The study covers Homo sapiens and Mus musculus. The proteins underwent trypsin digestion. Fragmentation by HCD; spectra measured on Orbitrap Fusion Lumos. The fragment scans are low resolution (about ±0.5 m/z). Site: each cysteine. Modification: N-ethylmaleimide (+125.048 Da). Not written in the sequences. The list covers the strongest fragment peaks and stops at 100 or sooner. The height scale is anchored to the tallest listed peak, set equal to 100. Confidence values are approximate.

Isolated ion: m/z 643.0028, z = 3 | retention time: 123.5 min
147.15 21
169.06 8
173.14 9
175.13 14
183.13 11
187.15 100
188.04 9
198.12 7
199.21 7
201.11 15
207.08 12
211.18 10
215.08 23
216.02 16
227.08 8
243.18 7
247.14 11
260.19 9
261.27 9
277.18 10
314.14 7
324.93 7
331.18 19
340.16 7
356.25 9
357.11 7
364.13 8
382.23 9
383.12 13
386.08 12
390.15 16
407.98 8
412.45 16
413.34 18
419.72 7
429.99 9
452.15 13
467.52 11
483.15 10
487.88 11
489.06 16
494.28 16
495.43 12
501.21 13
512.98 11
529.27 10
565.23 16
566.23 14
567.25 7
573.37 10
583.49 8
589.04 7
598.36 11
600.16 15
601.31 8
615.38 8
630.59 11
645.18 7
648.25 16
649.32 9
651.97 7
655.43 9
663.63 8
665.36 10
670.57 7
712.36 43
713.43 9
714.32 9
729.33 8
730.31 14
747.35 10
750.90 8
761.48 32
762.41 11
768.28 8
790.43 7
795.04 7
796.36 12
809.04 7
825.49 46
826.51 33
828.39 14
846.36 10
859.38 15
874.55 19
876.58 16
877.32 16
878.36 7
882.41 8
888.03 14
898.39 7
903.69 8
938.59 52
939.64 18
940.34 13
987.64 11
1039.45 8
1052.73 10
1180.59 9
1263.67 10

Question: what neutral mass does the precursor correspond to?
It is 1925.987 Da, since (m/z − 1.00728) × 3 gives that value.

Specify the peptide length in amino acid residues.
17 amino acid residues.

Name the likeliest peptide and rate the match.
DVNTAVM(ox)ELLIM(ox)AYALK, probability 99%

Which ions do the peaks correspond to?
147.15 -> y1; 260.19 -> y2; 331.18 -> y3; 494.28 -> y4; 565.23 -> y5; 712.36 -> y6; 825.49 -> y7; 413.34 -> y7^2; 938.59 -> y8; 1180.59 -> y10; 215.08 -> b2; 501.21 -> b5; 747.35 -> b7; 243.18 -> y2-NH3; 314.14 -> y3-NH3; 729.33 -> b7-H2O; 730.31 -> b7-NH3; 187.15 -> a2; 713.43 -> y6 isotope; 939.64 -> y8 isotope

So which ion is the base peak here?
m/z: 187.15 | Ion: a2 | Description: the first 2 residues (DV), charge 1+, minus CO

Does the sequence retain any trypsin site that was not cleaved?
No.